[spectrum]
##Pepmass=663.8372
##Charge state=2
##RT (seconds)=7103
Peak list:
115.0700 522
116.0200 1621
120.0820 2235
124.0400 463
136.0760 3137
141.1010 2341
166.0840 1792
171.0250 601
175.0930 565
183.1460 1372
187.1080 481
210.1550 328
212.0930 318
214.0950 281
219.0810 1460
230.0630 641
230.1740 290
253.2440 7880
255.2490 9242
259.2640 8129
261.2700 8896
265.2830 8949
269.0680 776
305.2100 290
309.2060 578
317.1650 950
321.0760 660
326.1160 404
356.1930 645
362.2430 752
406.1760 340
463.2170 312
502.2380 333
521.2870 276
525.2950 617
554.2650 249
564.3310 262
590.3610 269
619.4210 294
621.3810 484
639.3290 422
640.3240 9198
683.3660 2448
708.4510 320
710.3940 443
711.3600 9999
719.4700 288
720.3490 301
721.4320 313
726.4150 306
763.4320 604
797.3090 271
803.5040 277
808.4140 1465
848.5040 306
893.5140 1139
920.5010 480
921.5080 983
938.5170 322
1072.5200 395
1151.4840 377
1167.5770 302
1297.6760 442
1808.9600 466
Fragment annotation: 406.1760: y3 +C[Carbamidomethyl]NL | 362.2430: b1 +[TMTpro]-G | 525.2950: b2 +Y | 640.3240: b3 +D | 711.3600: b4 +A | 808.4140: b5 +P | 921.5080: b6 +L | 502.2380: y4-NH3 | 683.3660: a4 | 136.0760: Imm-Y
Top hit: [TMTpro]-GYDAPLC[Carbamidomethyl]NL
Estimated probability: 95%
Modifications: a TMTpro tag on the N-terminus and carbamidomethylation on C7; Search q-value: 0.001; Measured neutral mass: 1325.660 Da; Cleavage: one end was not made by the enzyme

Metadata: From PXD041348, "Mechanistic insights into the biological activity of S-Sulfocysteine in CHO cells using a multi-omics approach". Organism(s): Cricetulus griseus. Sample details: run type: fraction series; strain: CHO-K1 GS; material: cells; extract: tryptic peptides, high pH reversed-phase fraction; fraction: fraction 2. For digestion, trypsin was used. Measured on timsTOF Pro.